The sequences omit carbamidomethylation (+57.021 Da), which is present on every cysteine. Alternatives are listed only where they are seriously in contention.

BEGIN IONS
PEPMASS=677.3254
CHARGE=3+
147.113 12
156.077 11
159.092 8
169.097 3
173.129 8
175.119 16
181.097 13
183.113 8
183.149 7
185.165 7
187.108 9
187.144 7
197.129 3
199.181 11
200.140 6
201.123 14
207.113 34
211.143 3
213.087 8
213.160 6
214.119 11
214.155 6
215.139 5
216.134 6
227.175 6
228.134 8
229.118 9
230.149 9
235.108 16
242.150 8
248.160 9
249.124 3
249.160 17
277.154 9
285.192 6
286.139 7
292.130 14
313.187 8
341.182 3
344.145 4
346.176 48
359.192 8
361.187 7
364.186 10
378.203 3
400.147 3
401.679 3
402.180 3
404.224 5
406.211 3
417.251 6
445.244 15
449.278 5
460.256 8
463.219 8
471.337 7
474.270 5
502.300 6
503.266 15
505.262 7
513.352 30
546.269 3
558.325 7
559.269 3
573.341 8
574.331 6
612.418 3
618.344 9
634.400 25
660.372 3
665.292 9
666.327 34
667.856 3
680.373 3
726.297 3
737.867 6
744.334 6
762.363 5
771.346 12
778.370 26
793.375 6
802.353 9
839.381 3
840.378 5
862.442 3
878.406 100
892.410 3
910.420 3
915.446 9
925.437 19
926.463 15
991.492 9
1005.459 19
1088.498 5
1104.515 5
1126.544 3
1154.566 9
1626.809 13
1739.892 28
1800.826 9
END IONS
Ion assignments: y1 (147.113), imm W (159.092), b2 (230.149), b3-H2O (341.182), b3 (359.192), y7++ (401.679), y7++ M+1 (402.180), y3 (406.211), y6 (665.292), y13++ (744.334), y7 (802.353), y16-NH3++ (892.410), y8 (915.446), y16 (1800.826)
Peptide call: TKEALDVDGWLHSGDVCK
Confidence: probable
Elemental formula: C87H136N24O30S
Calculated mass: 2028.9575 Da
Cleavages seen: 8 of 17
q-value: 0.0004
From protein: long-chain-fatty-acid--CoA ligase (NEMVEDRAFT_v1g231022, A7SW65)
Protein positions: 396-413
Taxon: Nematostella vectensis
Precursor neutral mass: 2028.954 Da
Order not shown by the fragments: T1-K2, A4-L5, D6-W10, S13-D15, V16-C17
Probably co-isolated: SFVSKEDPDVFCIQETK [z=3] - b2 (235.108), y2 (248.160), y4 (505.262), y5 (618.344), b7 (793.375), b9 (1005.459), b10 (1104.515)

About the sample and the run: The sample was obtained from Nematostella vectensis. The digest was prepared with trypsin. Spectra were acquired on Q Exactive. Processing: isotope clusters collapsed and converted to charge 1; other peaks left as measured.